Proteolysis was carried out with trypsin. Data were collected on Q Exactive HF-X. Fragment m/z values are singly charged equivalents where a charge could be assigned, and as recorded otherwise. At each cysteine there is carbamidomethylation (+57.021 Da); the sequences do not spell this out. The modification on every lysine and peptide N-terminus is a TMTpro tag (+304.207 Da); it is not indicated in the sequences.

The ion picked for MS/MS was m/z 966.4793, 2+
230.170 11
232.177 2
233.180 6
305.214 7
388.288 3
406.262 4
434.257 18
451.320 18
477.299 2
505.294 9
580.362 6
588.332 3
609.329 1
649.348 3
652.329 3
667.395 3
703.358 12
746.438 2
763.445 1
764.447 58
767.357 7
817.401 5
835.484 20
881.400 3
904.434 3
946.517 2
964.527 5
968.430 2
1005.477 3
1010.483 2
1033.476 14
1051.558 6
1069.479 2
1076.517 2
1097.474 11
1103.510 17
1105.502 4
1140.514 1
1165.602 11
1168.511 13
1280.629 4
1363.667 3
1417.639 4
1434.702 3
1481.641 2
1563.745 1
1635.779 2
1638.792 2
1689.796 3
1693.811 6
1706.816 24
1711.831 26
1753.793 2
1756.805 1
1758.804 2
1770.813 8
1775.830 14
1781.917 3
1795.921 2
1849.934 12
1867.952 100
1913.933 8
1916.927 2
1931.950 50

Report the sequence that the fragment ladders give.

The precursor sits at m/z 966.4793 with charge 2+, so the neutral mass is 1930.944 Da.

The y-ion series, read from the C-terminus, with a start of 19.018 (water plus a proton):
y1 451.320: +432.302 = K(+304.21)
y2 580.362: +129.042 = E
y3 667.395: +87.033 = S
y4 764.447: +97.052 = P
y5 835.484: +71.037 = A
y6 964.527: +129.043 = E
y7 1051.558: +87.031 = S
y8 1165.602: +114.044 = N
y9 1280.629: +115.027 = D
MH+ exceeds the last y ion by 651.32, corresponding to a gap, left open

b ladder, starting at 1.007 for a proton, read from the N-terminus:
b1 434.257: +433.250 = E with the terminal +304.21
b2 505.294: +71.037 = A
b3 652.329: +147.035 = M(+15.99)
b4 767.357: +115.028 = D
b5 881.400: +114.043 = N
b6 968.430: +87.030 = S
b7 1097.474: +129.044 = E
b8 1168.511: +71.037 = A
b? 1481.641: +313.130 = a gap, left open
The gap from the last b ion to the whole peptide (MH+, less water) is 432.30, which corresponds to K(+304.21)

Peptide match EAM[Oxidation]DNSEAPSEK; calc. mass 1930.944 Da.

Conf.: 99%
Fragment annotation: y1 451.320, y2 580.362, y3 667.395, y4 764.447, y5 835.484, y6 964.527, y7 1051.558, y8 1165.602, y9 1280.629, b1 434.257, b2 505.294, b3 652.329, b4 767.357, b5 881.400, b6 968.430, b7 1097.474, b8 1168.511, b11 1481.641, y4-H2O 746.438, y6-H2O 946.517, y10-CH4SO 1363.667, y11-CH4SO 1434.702, b3-CH4SO 588.332, b4-CH4SO 703.358, b5-CH4SO 817.401, b6-CH4SO 904.434, b7-CH4SO 1033.476, b11-CH4SO 1417.639, a1 406.262, a2 477.299, a7 1069.479, a8 1140.514, precursor 1931.950, cleaved tag 305.214